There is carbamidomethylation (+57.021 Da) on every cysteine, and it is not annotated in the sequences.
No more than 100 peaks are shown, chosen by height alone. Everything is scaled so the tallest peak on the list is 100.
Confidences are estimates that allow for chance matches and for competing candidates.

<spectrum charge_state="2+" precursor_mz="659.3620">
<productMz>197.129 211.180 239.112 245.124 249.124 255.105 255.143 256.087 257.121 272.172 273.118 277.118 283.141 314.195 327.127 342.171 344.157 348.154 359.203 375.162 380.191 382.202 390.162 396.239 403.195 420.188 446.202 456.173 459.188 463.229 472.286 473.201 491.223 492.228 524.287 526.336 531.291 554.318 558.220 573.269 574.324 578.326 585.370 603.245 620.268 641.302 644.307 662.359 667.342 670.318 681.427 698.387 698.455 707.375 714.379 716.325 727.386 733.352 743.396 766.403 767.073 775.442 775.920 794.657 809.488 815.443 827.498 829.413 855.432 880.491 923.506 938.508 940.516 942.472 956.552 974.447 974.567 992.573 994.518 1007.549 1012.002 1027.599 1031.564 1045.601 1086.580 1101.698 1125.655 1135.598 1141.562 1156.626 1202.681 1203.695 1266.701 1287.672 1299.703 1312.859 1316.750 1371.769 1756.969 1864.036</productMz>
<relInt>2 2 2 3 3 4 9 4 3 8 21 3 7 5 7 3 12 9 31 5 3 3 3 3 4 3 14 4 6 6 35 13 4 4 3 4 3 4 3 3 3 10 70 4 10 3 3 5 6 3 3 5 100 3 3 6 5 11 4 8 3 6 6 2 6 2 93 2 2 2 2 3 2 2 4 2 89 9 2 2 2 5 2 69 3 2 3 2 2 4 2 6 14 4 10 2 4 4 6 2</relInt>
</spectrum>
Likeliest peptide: none found
Measured neutral mass: 1316.709 Da

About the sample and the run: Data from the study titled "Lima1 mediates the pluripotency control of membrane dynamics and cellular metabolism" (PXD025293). The sample was sourced from Mus musculus. Sample conditions: treatment: proximity-dependent biotinylation of Lima1 interactors; extract: anti-biotin antibody enrichment of biotinylated peptides. The enzyme used for digestion was trypsin. The peptides were measured on timsTOF Pro. The peak lists were processed by MaxQuant, which moves fragments of known charge to their 1+ m/z.